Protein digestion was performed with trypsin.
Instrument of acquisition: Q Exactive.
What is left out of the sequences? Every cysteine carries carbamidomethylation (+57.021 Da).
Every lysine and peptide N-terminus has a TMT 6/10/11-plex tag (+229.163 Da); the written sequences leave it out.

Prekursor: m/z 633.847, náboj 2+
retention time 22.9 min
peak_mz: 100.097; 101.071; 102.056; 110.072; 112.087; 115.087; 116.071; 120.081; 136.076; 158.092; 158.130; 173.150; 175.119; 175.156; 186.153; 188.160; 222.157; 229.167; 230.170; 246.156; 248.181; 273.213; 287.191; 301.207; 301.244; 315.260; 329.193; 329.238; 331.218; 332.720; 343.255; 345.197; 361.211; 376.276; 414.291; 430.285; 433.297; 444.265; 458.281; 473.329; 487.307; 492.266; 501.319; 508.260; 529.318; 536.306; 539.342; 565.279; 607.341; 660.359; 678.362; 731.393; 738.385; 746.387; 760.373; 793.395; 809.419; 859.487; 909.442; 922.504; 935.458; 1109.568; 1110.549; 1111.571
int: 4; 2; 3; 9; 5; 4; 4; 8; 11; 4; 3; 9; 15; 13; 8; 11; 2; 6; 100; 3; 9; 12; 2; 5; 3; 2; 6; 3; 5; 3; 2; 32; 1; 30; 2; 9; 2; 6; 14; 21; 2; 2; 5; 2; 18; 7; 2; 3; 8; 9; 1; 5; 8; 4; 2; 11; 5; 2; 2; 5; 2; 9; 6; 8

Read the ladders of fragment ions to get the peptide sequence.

The precursor m/z of 633.847 at charge 2+ translates to a neutral mass of 1265.679 Da.

Series: y; read from: C-terminus; start: water plus a proton (19.018):
y1 376.276: +357.258 = K(+229.16)
y2 536.306: +160.030 = C(+57.02)
y3 607.341: +71.035 = A
y4 738.385: +131.044 = M
y5 809.419: +71.034 = A
y6 922.504: +113.085 = L/I
What remains between the final y ion and the whole peptide (MH+)? 344.18 = D with the terminal +229.16

b fragments, read from the N-terminus, starting with one proton (1.007):
b1 345.197: +344.190 = D with the terminal +229.16
b2 458.281: +113.084 = L/I
b3 529.318: +71.037 = A
b4 660.359: +131.041 = M
b5 731.393: +71.034 = A
Remainder from the last b ion to MH+ minus water: 517.28 = a gap (could be C(+57.02) + K(+229.16), in either order)

Peptide match DLAMACK; calc. mass 1265.688 Da. Caveat: nothing in these steps tells L from I.

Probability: 0.99
Interpreted peaks:
376.276 → y1 +K
536.306 → y2 +C
607.341 → y3 +A
738.385 → y4 +M
809.419 → y5 +A
922.504 → y6 +L
345.197 → b1 +D
458.281 → b2 +L
529.318 → b3 +A
660.359 → b4 +M
731.393 → b5 +A
430.285 → a2
501.319 → a3
230.170 → whole tag